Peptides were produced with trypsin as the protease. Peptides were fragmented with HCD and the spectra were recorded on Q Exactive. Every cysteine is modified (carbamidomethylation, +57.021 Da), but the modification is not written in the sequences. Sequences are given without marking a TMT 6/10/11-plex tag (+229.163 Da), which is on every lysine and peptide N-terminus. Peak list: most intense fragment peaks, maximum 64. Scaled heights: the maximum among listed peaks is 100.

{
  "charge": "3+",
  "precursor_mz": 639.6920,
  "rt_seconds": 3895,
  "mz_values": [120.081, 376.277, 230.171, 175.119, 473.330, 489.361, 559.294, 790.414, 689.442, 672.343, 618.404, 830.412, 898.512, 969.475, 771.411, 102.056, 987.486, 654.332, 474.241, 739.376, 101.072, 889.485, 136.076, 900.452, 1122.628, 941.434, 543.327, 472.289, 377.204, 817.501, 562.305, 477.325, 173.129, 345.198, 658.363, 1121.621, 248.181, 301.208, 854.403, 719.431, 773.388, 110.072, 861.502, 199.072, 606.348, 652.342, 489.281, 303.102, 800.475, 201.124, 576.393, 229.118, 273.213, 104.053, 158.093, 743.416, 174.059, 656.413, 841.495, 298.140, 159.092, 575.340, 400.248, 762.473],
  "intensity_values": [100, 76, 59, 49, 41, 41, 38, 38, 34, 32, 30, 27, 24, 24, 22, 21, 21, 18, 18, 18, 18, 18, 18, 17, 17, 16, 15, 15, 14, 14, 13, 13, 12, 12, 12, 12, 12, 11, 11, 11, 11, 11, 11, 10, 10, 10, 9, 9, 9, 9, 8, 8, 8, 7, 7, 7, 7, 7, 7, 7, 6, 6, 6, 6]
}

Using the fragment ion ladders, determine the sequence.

The uncharged mass of the precursor at m/z 639.6920 (3+) is 1916.054 Da.

y-ion series, C-terminus onward, starting at 19.018 (water plus a proton):
y1 376.277: +357.259 = K(+229.16)
y2 489.361: +113.084 = L/I
y3 618.404: +129.043 = E
y4 689.442: +71.038 = A
y5 817.501: +128.059 = Q
Final y -> MH+: 1099.56 = unidentified residues

The b series is read from the N-terminus and starts from a proton (1.007):
b1 345.198: +344.191 = D with the terminal +229.16
b2 474.241: +129.043 = E
b4 672.343: +198.102 = a gap that may be P + T (this step gives no order)
b5 771.411: +99.068 = V
b6 900.452: +129.041 = E
b7 987.486: +87.034 = S

Across the two ladders, b 987.486 to the complement of y 817.501: 113.08 = L/I

Combined: DE{198.102}VESLQAELK. These steps give only the mass of each gap. Read L as L or I.

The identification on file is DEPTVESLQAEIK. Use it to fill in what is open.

The gap of 198.102 is PT, calculated 198.100.
The peptide's calculated mass is 1916.051 Da.

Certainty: firm
Peaks accounted for: y1 (376.277) | y2 (489.361) | y3 (618.404) | y4 (689.442) | y5 (817.501) | b1 (345.198) | b2 (474.241) | b4 (672.343) | b5 (771.411) | b6 (900.452) | b7 (987.486) | y5-17 (800.475) | y5-18^2+ (400.248) | b4-18 (654.332) | b7-18 (969.475) | a5 (743.416) | Imm-Q (101.072) | Imm-E (102.056) | whole tag (230.171)